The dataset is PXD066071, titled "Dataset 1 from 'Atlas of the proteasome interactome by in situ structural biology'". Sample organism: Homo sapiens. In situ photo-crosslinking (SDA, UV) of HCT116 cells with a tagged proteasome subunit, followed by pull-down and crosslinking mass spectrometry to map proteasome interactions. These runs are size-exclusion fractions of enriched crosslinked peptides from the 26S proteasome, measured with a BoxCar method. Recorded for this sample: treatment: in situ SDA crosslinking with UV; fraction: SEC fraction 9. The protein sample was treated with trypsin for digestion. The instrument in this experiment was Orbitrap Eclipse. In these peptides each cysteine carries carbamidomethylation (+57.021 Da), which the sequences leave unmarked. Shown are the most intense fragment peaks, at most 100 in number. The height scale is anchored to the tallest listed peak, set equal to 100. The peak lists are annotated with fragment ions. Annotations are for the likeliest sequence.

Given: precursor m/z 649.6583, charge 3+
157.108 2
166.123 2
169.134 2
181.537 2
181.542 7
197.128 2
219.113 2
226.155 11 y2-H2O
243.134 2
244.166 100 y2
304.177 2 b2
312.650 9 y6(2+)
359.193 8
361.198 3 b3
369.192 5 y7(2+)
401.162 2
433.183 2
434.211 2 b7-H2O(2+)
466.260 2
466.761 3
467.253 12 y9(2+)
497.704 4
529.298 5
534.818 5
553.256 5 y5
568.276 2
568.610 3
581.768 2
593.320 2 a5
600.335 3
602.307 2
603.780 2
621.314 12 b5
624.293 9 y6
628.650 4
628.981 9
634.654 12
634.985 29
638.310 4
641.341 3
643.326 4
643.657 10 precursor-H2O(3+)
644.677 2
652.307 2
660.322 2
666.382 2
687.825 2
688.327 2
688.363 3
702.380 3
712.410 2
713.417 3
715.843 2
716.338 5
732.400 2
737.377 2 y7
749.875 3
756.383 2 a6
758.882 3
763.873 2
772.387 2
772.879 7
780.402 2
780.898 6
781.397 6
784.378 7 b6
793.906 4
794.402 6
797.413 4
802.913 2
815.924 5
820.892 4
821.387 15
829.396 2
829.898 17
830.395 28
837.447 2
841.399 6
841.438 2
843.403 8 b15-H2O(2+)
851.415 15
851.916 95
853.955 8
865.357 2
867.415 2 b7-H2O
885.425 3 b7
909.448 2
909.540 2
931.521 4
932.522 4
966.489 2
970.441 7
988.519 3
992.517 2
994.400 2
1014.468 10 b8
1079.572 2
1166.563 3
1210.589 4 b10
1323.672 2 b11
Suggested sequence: RFGPYYTEPVIAGLDPK with an aluminium ion in place of three protons (+23.958 Da); the site is not settled (confidence 90%)
From protein: Proteasome subunit beta type-3 (PSMB3, P49720)
Residues: 99-115